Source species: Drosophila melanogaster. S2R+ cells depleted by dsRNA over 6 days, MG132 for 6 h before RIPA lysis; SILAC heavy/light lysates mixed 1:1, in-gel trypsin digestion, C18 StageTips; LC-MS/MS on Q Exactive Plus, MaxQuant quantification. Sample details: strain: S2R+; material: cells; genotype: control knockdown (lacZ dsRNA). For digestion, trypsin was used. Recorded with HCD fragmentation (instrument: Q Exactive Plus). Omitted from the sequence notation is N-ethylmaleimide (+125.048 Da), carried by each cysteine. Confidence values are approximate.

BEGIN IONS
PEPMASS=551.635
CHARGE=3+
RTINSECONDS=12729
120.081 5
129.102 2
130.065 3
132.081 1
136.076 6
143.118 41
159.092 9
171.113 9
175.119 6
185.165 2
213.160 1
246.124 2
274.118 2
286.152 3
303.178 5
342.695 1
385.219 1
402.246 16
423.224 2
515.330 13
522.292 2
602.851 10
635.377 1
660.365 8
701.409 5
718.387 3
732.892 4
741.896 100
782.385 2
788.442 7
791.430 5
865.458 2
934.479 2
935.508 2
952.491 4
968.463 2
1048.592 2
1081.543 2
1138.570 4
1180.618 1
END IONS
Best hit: AVYDRLFSWLVQR
Match probability: 0.99
Other possibilities: none found
Modified residues: none
Elemental formula: C78H117N21O19
Calculated monoisotopic mass: 1651.8835 Da
Neutral mass: 1651.883 Da
Residues whose order the peaks leave open: none
Interpreted peaks:
y1: 175.119
y2: 303.178
y3: 402.246
y4: 515.330
y5: 701.409
y6: 788.442
y7: 935.508
y8: 1048.592
y9 2+: 602.851
y10 2+: 660.365
y11 2+: 741.896
y12 2+: 791.430
b2: 171.113
b6: 718.387
b7: 865.458
b8: 952.491
b9: 1138.570
y2-NH3: 286.152
y3-NH3: 385.219
y5-NH3 2+: 342.695
y11-H2O 2+: 732.892
b8-H2O: 934.479
a2: 143.118
int. LV-CO: 185.165
int. LV: 213.160
int. SW-CO: 246.124
int. SW: 274.118
immonium F: 120.081
immonium Y: 136.076
immonium W: 159.092